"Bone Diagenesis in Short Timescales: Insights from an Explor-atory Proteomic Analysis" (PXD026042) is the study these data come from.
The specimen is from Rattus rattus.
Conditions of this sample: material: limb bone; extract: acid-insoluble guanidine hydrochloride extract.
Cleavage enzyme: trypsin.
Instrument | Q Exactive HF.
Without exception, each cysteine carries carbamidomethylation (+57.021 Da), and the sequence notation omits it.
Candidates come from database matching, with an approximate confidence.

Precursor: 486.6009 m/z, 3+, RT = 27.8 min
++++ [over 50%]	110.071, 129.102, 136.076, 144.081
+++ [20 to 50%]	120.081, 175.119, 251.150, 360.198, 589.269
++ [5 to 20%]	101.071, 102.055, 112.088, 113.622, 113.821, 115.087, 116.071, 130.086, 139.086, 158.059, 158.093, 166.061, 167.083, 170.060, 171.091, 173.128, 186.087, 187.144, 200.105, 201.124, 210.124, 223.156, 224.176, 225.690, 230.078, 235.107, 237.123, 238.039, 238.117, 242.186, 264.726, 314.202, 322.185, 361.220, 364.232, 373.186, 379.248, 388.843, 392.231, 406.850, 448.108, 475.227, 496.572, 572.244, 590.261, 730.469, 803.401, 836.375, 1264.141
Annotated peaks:
* 175.12 = y1 +R
* 360.20 = y3 +NA
* 475.23 = y4 +D
* 238.12 = y4++
* 589.27 = y5 +N
* 803.40 = y7 +TL
* 242.19 = b2 +KI
* 379.25 = b3 +H
* 158.09 = y1-NH3
* 572.24 = y5-NH3
* 224.18 = b2-H2O
* 186.09 = int(NA)
* 223.16 = int(IH-CO)
* 230.08 = int(ND)
* 251.15 = int(IH)
* 364.23 = int(IHL)
* 110.07 = immonium H
* 112.09 = immonium R-NH3
* 136.08 = immonium Y
Top candidate: KIHLYTLNDNAR, very strong, 99%
Molecular formula: C64H104N20O19; Calculated monoisotopic mass: 1456.7787 Da; Share of listed intensity explained: 48%; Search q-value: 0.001; From protein: Fibronectin (Fn1, P04937); Position in protein: 1970-1981; Termini: one end was not made by the enzyme